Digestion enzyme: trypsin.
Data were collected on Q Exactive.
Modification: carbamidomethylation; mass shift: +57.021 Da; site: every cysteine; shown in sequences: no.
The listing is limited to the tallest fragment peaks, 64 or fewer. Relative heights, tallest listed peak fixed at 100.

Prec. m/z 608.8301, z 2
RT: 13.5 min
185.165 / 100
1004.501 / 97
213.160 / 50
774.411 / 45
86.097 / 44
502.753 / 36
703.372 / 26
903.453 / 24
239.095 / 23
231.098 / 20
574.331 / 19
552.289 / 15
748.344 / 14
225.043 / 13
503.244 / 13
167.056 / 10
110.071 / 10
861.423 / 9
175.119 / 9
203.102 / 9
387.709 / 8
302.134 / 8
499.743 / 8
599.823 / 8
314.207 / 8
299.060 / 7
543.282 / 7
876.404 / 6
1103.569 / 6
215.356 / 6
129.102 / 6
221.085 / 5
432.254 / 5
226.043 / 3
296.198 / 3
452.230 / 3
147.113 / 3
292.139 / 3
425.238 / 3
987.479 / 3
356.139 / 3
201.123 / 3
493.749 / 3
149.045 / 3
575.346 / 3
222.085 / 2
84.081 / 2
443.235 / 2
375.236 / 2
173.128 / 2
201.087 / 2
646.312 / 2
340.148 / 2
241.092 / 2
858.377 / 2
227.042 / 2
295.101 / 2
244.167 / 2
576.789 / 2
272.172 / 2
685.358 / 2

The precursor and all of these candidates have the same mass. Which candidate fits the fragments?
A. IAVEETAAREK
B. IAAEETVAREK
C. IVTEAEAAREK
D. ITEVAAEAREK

Option: C; peptide: IVTEAEAAREK. Count of matched b and y ions: 5 for A, 4 for B, 14 for C and 7 for D.

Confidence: 0.99
Explained peaks: a2+ at 185.165; y9+ at 1004.501; b2+ at 213.160; y7+ at 774.411; imm(L/I) at 86.097; y9++ at 502.753; y6+ at 703.372; y8+ at 903.453; TE internal at 231.098; y5+ at 574.331; y10++ at 552.289; TE-CO internal at 203.102; y7++ at 387.709; TEA internal at 302.134; parent-H2O++ at 599.823; b3+ at 314.207; y10-H2O++ at 543.282; y10+ at 1103.569; y1-H2O+ at 129.102; y3+ at 432.254; b3-H2O+ at 296.198; y8++ at 452.230; y1+ at 147.113; b4-H2O+ at 425.238; y9-NH3+ at 987.479; VT internal at 201.123; y9-H2O++ at 493.749; imm(K-NH3) at 84.081; VT-CO internal at 173.128; EA internal at 201.087; y6-H2O+ at 685.358